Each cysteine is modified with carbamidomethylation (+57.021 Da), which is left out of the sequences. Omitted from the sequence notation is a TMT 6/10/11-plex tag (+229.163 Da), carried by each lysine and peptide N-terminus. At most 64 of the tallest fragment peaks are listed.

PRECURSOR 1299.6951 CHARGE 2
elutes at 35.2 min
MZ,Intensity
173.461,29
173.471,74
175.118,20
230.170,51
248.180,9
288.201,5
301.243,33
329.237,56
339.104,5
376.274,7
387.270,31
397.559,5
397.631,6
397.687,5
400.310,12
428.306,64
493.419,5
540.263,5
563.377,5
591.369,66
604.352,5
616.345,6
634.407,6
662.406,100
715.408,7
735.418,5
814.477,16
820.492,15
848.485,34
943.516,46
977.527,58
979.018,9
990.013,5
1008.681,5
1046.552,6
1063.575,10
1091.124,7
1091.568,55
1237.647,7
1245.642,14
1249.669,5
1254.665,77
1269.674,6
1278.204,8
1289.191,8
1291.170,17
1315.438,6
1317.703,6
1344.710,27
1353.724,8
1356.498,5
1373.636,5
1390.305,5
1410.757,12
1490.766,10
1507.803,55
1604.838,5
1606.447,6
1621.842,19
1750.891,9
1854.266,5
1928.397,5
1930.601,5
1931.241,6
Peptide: VVYAWENPGVPVDEVVNDVLR
Estimated confidence: 99%
Elemental formula: C116[13C]4H185N28[15N]O35
Monoisotopic mass: 2597.3692 Da
Error: +2.5 ppm
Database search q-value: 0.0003
Fragment annotation:
* 175.118 = y1+
* 288.201 = y2+
* 387.270 = y3+
* 616.345 = y5+
* 715.408 = y6+
* 814.477 = y7+
* 943.516 = y8+
* 1254.665 = y11+
* 1353.724 = y12+
* 1410.757 = y13+
* 1507.803 = y14+
* 1621.842 = y15+
* 1750.891 = y16+
* 329.237 = b1+
* 428.306 = b2+
* 591.369 = b3+
* 662.406 = b4+
* 848.485 = b5+
* 977.527 = b6+
* 1091.568 = b7+
* 1245.642 = b9+
* 1344.710 = b10+
* 1237.647 = y11-NH3+
* 301.243 = a1+
* 400.310 = a2+
* 563.377 = a3+
* 634.407 = a4+
* 820.492 = a5+
* 1063.575 = a7+
* 1291.170 = p-NH3++
* 540.263 = int. PVDEV
* 230.170 = whole tag

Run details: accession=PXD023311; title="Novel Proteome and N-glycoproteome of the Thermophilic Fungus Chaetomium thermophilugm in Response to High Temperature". Sample: Thermochaetoides thermophila. Sample details: strain: CGMCC 3.17990; material: mycelium; medium: CCM medium; time: 3 days growth; temperature: 30, 50 and 55 °C mixed in one TMT set; fraction: 18. Protease used: trypsin. Instrument used: Q Exactive Plus. Fragmentation used: HCD.